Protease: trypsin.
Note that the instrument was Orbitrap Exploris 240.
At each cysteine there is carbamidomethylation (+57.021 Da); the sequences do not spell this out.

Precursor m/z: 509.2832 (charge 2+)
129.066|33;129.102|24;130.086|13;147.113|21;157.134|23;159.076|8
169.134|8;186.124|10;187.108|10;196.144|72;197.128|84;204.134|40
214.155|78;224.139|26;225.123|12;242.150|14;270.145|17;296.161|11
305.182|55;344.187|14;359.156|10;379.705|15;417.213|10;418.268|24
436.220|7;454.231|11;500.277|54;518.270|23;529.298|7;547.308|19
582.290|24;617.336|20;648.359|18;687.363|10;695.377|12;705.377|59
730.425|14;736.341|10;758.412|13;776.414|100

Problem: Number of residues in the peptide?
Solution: 10 residues in total.

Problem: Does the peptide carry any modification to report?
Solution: No, none.

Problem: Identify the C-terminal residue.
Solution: Lysine (K).

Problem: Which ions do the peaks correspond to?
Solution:
- 147.11: y1+ +K
- 204.13: y2+ +G
- 305.18: y3+ +T
- 418.27: y4+ +L
- 547.31: y5+ +E
- 648.36: y6+ +T
- 705.38: y7+ +G
- 776.41: y8+ +A
- 242.15: b2+ +QI
- 129.10: y1-H2O+
- 130.09: y1-NH3+
- 186.12: y2-H2O+
- 187.11: y2-NH3+
- 529.30: y5-H2O+
- 687.36: y7-H2O+
- 344.19: y7-H2O++
- 758.41: y8-H2O+
- 379.71: y8-H2O++
- 224.14: b2-H2O+
- 225.12: b2-NH3+
- 296.16: b3-NH3+
- 454.23: b5-NH3+
- 582.29: b6-H2O+
- 695.38: b7-H2O+
- 214.16: a2+
- 500.28: precursor-H2O++
- 129.07: internal AG
- 159.08: internal GT
- 359.16: internal AGTE

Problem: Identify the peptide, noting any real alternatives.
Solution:
  QIAGTELTGK (confidence 0.99)

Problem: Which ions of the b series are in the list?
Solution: b2.